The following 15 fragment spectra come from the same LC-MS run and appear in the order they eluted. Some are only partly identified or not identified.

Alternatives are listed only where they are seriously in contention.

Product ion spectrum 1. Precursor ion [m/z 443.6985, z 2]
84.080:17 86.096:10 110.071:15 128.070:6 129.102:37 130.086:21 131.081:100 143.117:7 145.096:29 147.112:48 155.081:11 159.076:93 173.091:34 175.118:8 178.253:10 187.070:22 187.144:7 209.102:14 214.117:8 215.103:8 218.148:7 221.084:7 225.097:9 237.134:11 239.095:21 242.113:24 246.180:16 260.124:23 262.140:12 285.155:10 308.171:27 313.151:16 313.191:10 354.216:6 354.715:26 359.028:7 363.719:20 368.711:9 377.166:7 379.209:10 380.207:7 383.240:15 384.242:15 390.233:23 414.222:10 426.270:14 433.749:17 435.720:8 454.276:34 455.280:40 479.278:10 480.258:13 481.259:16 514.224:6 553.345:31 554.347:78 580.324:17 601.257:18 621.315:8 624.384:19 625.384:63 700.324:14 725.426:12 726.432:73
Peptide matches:
1) GEVSHDDK: 95%
Matched peaks:
- y1, 147.112
- y2, 262.140
- y3, 377.166
- y4, 514.224
- y5, 601.257
- y6, 700.324
- b2, 187.070
- y1-18, 129.102
- y1-17, 130.086
- a2, 159.076
- immonium K-17, 84.080
- immonium H, 110.071

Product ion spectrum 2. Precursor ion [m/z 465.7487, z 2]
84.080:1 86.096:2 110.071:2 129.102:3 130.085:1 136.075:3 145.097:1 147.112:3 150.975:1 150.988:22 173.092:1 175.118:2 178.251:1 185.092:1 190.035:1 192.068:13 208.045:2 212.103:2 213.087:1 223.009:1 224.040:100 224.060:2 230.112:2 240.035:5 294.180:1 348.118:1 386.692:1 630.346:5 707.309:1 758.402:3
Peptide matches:
1) ATGAPLDASK: 80%
Matched peaks:
- y1, 147.112
- y6, 630.346
- y8, 758.402
- b2, 173.092
- b3, 230.112
- y1-18, 129.102
- y1-17, 130.085
- b3-18, 212.103
- a2, 145.097
- immonium K-17, 84.080
- immonium L/I, 86.096

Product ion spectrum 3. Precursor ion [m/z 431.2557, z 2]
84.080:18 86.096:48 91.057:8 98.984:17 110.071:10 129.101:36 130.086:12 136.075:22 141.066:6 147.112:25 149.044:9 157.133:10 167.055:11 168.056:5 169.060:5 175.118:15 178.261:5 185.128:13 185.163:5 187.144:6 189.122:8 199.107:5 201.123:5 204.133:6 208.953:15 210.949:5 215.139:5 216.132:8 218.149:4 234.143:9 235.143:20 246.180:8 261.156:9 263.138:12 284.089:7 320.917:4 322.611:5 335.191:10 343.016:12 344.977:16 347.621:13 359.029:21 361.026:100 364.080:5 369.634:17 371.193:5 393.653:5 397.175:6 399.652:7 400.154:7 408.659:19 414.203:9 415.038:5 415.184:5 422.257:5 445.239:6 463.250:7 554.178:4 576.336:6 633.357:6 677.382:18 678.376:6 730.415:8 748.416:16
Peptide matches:
1) IATIQTSK: 99%
Matched peaks:
- y1, 147.112
- y2, 234.143
- y3, 335.191
- y4, 463.250
- y5, 576.336
- y6, 677.382
- y7, 748.416
- b2, 185.128
- y1-18, 129.101
- y1-17, 130.086
- y2-18, 216.132
- y4-18, 445.239
- y7-18, 730.415
- a2, 157.133
- immonium K-17, 84.080
- immonium L/I, 86.096

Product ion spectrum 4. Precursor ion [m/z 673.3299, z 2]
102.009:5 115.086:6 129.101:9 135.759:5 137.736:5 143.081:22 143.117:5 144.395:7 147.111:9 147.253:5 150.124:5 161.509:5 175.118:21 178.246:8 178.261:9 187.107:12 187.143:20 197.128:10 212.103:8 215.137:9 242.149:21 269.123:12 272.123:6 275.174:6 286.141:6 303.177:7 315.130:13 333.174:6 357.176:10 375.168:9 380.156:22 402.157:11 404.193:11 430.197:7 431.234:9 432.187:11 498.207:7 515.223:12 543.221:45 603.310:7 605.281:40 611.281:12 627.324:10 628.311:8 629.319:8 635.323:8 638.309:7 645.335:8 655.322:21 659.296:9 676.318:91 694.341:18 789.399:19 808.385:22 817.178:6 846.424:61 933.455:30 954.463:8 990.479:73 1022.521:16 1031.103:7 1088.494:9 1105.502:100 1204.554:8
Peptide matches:
1) AAVNGSGIAC[+71.0371]QQR: 90%
Matched peaks:
- y1, 175.118
- y2, 303.177
- y3, 431.234
- y4, 605.281
- y5, 676.318
- y6, 789.399
- y7, 846.424
- y8, 933.455
- y9, 990.479
- b2, 143.081
- b3, 242.149
- y5-17, 659.296
- a2, 115.086

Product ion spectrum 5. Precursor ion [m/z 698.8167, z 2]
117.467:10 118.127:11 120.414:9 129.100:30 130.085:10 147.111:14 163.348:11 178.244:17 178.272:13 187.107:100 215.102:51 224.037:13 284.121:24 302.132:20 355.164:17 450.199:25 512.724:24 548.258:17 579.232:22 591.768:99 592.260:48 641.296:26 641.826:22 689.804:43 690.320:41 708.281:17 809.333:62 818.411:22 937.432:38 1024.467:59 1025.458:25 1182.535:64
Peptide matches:
1) DVSASKTEEC[+71.0371]EK: 90%
Matched peaks:
- y1, 147.111
- y3, 450.199
- y5, 708.281
- y6, 809.333
- y7, 937.432
- y8, 1024.467
- y9^2, 548.258
- y10, 1182.535
- y10^2, 591.768
- y11^2, 641.296
- b2, 215.102
- b3, 302.132
- y1-18, 129.100
- y1-17, 130.085
- b3-18, 284.121
- b4-18, 355.164
- a2, 187.107
- precursor-18^2, 689.804

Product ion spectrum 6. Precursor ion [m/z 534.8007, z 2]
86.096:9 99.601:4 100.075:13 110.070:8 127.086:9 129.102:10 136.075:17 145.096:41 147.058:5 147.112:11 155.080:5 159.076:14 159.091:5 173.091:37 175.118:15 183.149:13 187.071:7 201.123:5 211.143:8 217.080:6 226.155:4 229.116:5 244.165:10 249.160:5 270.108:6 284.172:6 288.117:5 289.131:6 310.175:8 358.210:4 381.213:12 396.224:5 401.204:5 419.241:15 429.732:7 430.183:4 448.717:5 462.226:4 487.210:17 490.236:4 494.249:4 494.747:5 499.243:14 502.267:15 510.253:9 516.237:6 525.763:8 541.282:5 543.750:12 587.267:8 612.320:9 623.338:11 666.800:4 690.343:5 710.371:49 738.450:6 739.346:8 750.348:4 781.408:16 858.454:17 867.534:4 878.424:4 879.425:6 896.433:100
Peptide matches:
1) PIFVAHTAGR: 85%
Matched peaks:
- y1, 175.118
- y5, 541.282
- y6, 612.320
- y8, 858.454
- y8^2, 429.732
- b2, 211.143
- b3, 358.210
- a2, 183.149
- immonium L/I, 86.096
- immonium H, 110.070

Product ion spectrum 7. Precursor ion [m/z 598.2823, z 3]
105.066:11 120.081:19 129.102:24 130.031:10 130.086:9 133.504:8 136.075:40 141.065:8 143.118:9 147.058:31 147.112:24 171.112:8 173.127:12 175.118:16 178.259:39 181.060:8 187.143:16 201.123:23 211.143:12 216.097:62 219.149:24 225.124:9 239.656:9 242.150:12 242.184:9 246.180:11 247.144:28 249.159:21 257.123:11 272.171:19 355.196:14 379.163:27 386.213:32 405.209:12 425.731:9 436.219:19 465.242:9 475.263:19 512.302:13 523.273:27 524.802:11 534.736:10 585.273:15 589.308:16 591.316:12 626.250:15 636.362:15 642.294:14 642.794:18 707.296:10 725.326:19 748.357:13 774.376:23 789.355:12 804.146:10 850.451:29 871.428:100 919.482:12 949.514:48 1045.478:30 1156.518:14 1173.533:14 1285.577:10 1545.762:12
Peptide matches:
1) SQYLQQC[+71.0371]PFDEHVK: 90%
Matched peaks:
- y1, 147.112
- y2, 246.180
- y6, 774.376
- y7, 871.428
- y7^2, 436.219
- y8, 1045.478
- y9, 1173.533
- b2, 216.097
- b3, 379.163
- b6, 748.357
- y1-18, 129.102
- y1-17, 130.086
- y10-18^2, 642.294
- int. QYL, 405.209
- int. PFDEHV, 725.326
- immonium F, 120.081
- immonium Y, 136.075
- y10-18^2+i, 642.794

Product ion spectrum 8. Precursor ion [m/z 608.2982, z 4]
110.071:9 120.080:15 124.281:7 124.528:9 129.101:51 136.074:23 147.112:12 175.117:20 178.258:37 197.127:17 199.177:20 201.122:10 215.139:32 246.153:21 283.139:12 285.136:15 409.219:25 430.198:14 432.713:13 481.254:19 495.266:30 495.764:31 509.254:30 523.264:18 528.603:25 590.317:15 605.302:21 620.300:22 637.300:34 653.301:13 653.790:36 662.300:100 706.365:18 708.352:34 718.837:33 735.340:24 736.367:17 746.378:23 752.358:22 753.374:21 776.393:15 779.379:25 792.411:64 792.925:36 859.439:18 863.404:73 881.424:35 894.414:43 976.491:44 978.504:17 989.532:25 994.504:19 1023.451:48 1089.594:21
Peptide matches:
1) ELFHPEQLIN[Deamidated]GKEDAANNYAR: 90%
Matched peaks:
- y1, 175.117
- y2, 246.153
- y3, 409.219
- y4, 523.264
- y5, 637.300
- y6, 708.352
- y7, 779.379
- y8, 894.414
- y9, 1023.451
- y12^2, 662.300
- y13^2, 718.837
- b7, 881.424
- b8, 994.504
- y12-18^2, 653.301
- y12-17^2, 653.790
- b4-18, 509.254
- b6-18, 735.340
- b7-18, 863.404
- b8-18, 976.491
- b9-18, 1089.594
- a2, 215.139
- int. FH, 285.136
- immonium H, 110.071
- immonium F, 120.080
- immonium Y, 136.074

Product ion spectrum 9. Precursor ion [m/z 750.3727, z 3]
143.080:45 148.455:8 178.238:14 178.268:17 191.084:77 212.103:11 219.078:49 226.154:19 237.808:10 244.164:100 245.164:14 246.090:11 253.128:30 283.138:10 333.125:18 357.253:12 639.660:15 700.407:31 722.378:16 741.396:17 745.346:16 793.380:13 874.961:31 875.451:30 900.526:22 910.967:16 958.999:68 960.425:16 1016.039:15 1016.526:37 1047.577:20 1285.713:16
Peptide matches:
1) SMNPAFQTSHTFSIGSQALPK: 90%
Matched peaks:
- y2, 244.164
- y3, 357.253
- y7, 700.407
- y9, 900.526
- y10, 1047.577
- y12, 1285.713
- y16^2, 874.961
- y18^2, 958.999
- y19^2, 1016.039
- b2, 219.078
- b3, 333.125
- y2-18, 226.154
- a2, 191.084
- int. NP, 212.103

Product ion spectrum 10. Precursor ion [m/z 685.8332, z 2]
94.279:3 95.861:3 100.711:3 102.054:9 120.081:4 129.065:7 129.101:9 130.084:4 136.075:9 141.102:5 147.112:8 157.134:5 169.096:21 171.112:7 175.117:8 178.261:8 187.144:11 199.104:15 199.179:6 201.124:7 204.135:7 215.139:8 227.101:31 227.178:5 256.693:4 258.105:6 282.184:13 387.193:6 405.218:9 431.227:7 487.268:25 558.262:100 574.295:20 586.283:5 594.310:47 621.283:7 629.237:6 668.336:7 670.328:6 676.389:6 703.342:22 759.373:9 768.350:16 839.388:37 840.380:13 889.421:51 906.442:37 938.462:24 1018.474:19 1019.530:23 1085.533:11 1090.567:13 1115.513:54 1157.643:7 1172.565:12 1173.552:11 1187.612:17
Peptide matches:
1) TPSFVAFTDTER: 99%
Matched peaks:
- y1, 175.117
- y5, 621.283
- y6, 768.350
- y7, 839.388
- y8, 938.462
- y9, 1085.533
- y10, 1172.565
- b2, 199.104
- y3-18, 387.193
- a2, 171.112
- immonium E, 102.054
- immonium F, 120.081

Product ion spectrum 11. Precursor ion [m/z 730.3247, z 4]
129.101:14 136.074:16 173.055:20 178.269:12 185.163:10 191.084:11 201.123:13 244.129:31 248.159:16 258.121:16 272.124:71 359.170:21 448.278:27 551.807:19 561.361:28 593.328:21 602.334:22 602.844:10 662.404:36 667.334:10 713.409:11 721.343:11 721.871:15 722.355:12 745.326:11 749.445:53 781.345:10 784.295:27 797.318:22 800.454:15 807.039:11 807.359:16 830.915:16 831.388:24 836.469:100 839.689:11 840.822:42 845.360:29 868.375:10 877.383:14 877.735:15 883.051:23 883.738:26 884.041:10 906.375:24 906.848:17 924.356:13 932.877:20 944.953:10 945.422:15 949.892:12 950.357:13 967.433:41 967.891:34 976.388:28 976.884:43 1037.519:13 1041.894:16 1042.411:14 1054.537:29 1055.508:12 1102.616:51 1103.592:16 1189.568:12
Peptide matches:
1) DGVLDSVTDQDSKDSTYSMSSTLSLTK and a calcium ion in place of two protons (+37.947 Da), position not fixed by the fragments: 40%
Matched peaks:
- y2, 248.159
- y4, 448.278
- y5, 561.361
- y6, 662.404
- y7, 749.445
- y8, 836.469
- y10, 1054.537
- y23^3, 845.360
- y24^3, 883.051
- b2, 173.055
- b3, 272.124
- b17^2, 932.877
- b18^2, 976.388
- b19^2, 1041.894
- y1-18, 129.101
- y10-17, 1037.519
- b17-17^2, 924.356
- b18-17^2, 967.891
- a3, 244.129
- int. VT, 201.123
- immonium Y, 136.074
- b18^2+i, 976.884

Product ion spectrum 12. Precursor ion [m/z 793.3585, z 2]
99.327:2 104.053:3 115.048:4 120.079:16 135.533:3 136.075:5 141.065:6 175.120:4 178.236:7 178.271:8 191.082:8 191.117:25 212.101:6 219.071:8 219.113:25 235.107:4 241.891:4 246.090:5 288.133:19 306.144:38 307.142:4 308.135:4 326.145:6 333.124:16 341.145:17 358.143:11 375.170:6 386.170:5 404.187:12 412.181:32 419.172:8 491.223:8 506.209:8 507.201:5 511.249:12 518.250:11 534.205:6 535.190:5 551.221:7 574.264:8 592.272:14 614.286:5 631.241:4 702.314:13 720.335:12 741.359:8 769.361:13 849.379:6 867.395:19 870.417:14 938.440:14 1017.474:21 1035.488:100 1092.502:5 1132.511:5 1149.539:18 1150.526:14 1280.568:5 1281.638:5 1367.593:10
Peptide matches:
1) AFSMNPAFQTSHTF: 99%
Matched peaks:
- y3, 404.187
- y4, 491.223
- y5, 592.272
- y6, 720.335
- y7, 867.395
- y8, 938.440
- y9, 1035.488
- y9^2, 518.250
- y10, 1149.539
- y11, 1280.568
- y12, 1367.593
- b2, 219.113
- b3, 306.144
- b5, 551.221
- y5-18, 574.264
- y6-18, 702.314
- y7-18, 849.379
- y9-18, 1017.474
- y10-17, 1132.511
- b3-18, 288.133
- b4-18, 419.172
- b5-17, 534.205
- a2, 191.117
- int. NP, 212.101
- int. FS, 235.107
- int. MN, 246.090
- int. TSH-18, 308.135
- int. TSH, 326.145
- int. SMN, 333.124
- immonium M, 104.053
- immonium F, 120.079

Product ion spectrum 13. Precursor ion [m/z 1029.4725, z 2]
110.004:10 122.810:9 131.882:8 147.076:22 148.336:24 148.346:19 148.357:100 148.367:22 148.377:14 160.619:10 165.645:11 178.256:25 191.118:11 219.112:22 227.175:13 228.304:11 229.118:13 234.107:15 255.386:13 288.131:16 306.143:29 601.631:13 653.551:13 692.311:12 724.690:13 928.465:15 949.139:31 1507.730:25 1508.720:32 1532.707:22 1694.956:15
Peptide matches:
1) AFSMNPAFQTSHTFSIGSQ: 90%
Matched peaks:
- y1, 147.076
- y2, 234.107
- b2, 219.112
- b3, 306.143
- b3-18, 288.131
- a2, 191.118

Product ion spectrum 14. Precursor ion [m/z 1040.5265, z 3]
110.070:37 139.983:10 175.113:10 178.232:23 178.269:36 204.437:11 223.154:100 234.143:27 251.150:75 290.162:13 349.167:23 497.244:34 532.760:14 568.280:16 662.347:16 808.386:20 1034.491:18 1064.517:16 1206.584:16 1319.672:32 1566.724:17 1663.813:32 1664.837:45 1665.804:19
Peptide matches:
1) HISGDGGLANAAAIAHPSFVSIEEIEAIDSK: 90%
Matched peaks:
- y2, 234.143
- y3, 349.167
- y6, 662.347
- y15, 1663.813
- b2, 251.150
- b9, 808.386
- b11^2, 497.244
- b12, 1064.517
- b12^2, 532.760
- b13^2, 568.280
- b15, 1319.672
- a2, 223.154
- immonium H, 110.070

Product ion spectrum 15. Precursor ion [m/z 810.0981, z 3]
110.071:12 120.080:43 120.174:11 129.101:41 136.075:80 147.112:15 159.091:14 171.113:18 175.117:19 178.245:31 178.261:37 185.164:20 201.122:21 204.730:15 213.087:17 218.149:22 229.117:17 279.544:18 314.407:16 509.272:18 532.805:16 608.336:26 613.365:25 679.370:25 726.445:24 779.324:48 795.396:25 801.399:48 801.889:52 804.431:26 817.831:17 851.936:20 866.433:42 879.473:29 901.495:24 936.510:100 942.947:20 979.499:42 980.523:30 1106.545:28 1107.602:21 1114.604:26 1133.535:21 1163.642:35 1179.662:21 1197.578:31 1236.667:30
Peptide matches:
1) LMAGHWVAISGAAGGLGSLAVQYAK: 90%
Matched peaks:
- y1, 147.112
- y2, 218.149
- y4, 509.272
- y5, 608.336
- y6, 679.370
- y9, 936.510
- y12, 1163.642
- b7, 795.396
- b8, 866.433
- b9, 979.499
- y1-18, 129.101
- y2-17, 201.122
- precursor-17^3, 804.431
- immonium H, 110.071
- immonium Y, 136.075
- immonium W, 159.091

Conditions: Protease: trypsin. Fragmentation technique: HCD.